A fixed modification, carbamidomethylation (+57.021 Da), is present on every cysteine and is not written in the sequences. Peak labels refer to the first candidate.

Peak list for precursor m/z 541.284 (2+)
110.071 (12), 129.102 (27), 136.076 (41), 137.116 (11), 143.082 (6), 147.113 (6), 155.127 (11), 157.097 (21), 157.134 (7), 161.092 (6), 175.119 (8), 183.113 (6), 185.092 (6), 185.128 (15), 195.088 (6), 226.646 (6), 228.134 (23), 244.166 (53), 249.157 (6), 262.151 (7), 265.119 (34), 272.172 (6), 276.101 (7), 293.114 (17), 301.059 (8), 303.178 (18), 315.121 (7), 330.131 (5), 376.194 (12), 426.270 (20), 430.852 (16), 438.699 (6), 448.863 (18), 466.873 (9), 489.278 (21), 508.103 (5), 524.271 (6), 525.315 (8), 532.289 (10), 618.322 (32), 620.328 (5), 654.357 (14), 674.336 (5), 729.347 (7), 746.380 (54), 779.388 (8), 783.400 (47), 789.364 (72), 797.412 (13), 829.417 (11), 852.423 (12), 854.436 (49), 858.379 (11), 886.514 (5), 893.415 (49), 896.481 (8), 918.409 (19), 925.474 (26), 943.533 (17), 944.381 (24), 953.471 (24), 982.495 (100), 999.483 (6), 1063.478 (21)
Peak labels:
* 129.10 = a2
* 137.12 = y1-H2O
* 155.13 = y1
* 157.10 = b2
* 228.13 = b3
* 330.13 = int. AEE
* 525.32 = y4
* 654.36 = y5
* 783.40 = y6
* 854.44 = y7
* 925.47 = y8
* 982.50 = y9
Hits:
1) VGAAEEELQK[Label:13C(6)15N(2)] (99%)
Bond coverage: 7 of 9
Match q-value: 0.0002
Source protein: Ribosome-binding protein 1 (RRBP1, Q9P2E9)
Protein positions: 1160-1169
Neutral mass: 1080.553 Da

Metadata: The material is from Homo sapiens. Sample conditions: strain: Jurkat T cells with heavy-labelled Raji B cells; material: PD-1-OST affinity-purified complexes from cell lysate; extract: Strep-Tactin affinity purification. The digesting enzyme was trypsin. Instrument | Orbitrap Fusion Lumos. Fragment peaks have been charge-reduced to 1+ wherever their charge could be determined.